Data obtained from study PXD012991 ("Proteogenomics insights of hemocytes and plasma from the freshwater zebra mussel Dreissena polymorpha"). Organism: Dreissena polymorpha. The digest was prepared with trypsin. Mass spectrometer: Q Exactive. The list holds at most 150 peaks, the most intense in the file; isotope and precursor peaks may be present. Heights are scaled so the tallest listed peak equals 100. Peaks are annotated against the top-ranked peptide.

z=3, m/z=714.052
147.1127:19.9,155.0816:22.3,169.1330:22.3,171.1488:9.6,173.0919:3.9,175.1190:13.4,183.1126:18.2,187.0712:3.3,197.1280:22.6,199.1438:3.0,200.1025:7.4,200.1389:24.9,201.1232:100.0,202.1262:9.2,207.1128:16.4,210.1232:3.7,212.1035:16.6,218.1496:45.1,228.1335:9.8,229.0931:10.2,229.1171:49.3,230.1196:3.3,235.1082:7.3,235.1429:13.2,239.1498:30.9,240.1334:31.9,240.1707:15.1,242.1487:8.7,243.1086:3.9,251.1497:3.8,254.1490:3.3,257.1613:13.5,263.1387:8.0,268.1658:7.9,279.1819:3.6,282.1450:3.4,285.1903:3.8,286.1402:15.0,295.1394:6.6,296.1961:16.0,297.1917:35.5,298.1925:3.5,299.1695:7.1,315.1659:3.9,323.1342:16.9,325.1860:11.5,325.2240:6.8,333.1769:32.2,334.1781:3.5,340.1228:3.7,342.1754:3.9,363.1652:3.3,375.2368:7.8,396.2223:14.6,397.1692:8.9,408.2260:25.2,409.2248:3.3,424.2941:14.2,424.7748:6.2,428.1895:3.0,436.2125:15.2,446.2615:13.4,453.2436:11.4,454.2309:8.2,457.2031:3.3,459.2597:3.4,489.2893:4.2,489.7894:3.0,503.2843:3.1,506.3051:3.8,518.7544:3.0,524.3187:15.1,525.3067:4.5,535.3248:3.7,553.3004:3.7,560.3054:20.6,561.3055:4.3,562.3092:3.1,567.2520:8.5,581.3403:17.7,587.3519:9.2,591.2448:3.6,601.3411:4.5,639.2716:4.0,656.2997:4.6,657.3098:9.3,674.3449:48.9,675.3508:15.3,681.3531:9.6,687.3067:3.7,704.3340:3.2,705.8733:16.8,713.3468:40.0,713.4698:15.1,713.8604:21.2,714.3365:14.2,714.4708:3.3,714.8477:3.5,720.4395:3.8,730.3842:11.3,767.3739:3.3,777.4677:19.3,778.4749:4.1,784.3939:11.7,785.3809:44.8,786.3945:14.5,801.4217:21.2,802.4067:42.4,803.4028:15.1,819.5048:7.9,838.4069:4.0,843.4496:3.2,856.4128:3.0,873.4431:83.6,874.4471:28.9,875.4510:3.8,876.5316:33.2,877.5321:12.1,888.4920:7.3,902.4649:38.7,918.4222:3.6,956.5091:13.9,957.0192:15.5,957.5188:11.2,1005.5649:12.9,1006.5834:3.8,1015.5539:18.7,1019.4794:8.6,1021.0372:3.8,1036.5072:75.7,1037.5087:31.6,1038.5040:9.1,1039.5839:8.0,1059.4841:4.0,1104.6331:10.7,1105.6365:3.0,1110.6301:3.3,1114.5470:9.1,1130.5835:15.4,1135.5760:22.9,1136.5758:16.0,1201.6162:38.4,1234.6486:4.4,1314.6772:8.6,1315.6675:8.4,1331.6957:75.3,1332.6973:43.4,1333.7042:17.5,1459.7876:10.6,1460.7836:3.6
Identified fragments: y1 +K at 147.1127, y2 +A at 218.1496, y3 +D at 333.1769, y4 +I at 446.2615, y5 +N at 560.3054, y6 +N at 674.3449, y7 +Q at 802.4067, y8 +A at 873.4431, y9 +Y at 1036.5072, y9(2+) at 518.7544, y10 +V at 1135.5760, y11 +V at 1234.6486, y12 +P at 1331.6957, y13 +K at 1459.7876, y18(2+) at 956.5091, y19(2+) +E at 1021.0372, b2 +VE at 229.1171, b3 +G at 286.1402, b6 +PGI at 553.3004, b7 +Q at 681.3531, b10 +KPV at 1005.5649, b10(2+) at 503.2843, b11 +V at 1104.6331, y2-18 at 200.1389, y3-18 at 315.1659, y7-18 at 784.3939, y7-17 at 785.3809, y8-17 at 856.4128, y9-17 at 1019.4794, y12-17 at 1314.6772, b8-18(2+) at 396.2223, b9-18 at 888.4920, a2 at 201.1232, a6 at 525.3067, internal GP at 155.0816, internal PV-28 at 169.1330, internal VV-28 at 171.1488, internal EG at 187.0712, internal PV at 197.1280, internal VV at 199.1438, internal AQ at 200.1025, internal YA-28 at 207.1128, internal GPG at 212.1035, internal NI at 228.1335, internal NN at 229.0931, internal YA at 235.1082, internal VY-28 at 235.1429, internal IQ at 242.1487, internal QN at 243.1086, internal QK at 257.1613, internal VY at 263.1387, internal PGI at 268.1658, internal PVV at 296.1961, internal GIQ at 299.1695, internal GPGI at 325.1860, internal KPV at 325.2240, internal VYA at 334.1781, internal NNI at 342.1754, internal YAQ at 363.1652, internal KPVV at 424.2941, internal AQNN at 428.1895, internal NNID at 457.2031, internal PVVY at 459.2597, internal PGIQK at 524.3187, a2+i at 202.1262, b2+i at 230.1196, y5+i at 561.3055, y5+2i at 562.3092, y6+i at 675.3508, y7+i at 803.4028, y8+i at 874.4471, y8+2i at 875.4510, y18(2+)+i at 957.0192, y18(2+)+2i at 957.5188, y9+i at 1037.5087, y9+2i at 1038.5040, b11+i at 1105.6365, y10+i at 1136.5758, y12+i at 1332.6973, y12+2i at 1333.7042, y13+i at 1460.7836
ID: VEGPGIQKPVVYAQNNIDAK
Estimated confidence: confident
Other contenders: none found
Intensity explained: 64%
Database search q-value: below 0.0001
Source protein: Transglutaminase-like domain-containing protein (DPMN_092278, A0A9D4L232)
Order not shown by the fragments: P4-I6